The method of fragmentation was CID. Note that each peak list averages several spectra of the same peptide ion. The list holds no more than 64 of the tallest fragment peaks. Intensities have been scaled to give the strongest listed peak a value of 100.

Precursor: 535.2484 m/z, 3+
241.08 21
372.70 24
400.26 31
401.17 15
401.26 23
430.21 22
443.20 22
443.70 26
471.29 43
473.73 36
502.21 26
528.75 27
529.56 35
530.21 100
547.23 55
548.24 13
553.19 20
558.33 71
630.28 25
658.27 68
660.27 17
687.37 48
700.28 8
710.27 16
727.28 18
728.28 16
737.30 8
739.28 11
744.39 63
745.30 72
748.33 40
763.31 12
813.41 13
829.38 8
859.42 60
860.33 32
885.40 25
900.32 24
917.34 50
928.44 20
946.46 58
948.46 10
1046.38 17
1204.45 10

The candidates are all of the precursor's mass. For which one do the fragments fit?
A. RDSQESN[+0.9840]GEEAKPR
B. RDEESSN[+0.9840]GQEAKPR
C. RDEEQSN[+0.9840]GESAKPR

C = RDEEQSN[+0.9840]GESAKPR. The b and y ions that match come to 3 for A, 5 for B and 18 for C.

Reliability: near certain, 99%
Matched peaks: 372.70 -> y7^2, 400.26 -> y3, 401.17 -> b3, 430.21 -> y8^2, 471.29 -> y4, 473.73 -> y9^2, 528.75 -> y10-H2O^2, 529.56 -> parent-NH3^3, 530.21 -> b4, 558.33 -> y5, 630.28 -> a5, 658.27 -> b5, 687.37 -> y6, 727.28 -> b6-H2O, 728.28 -> b6-NH3, 744.39 -> y7, 745.30 -> b6, 859.42 -> y8, 860.33 -> b7, 900.32 -> b8-NH3, 917.34 -> b8, 928.44 -> y9-H2O, 946.46 -> y9, 1046.38 -> b9, 1204.45 -> b11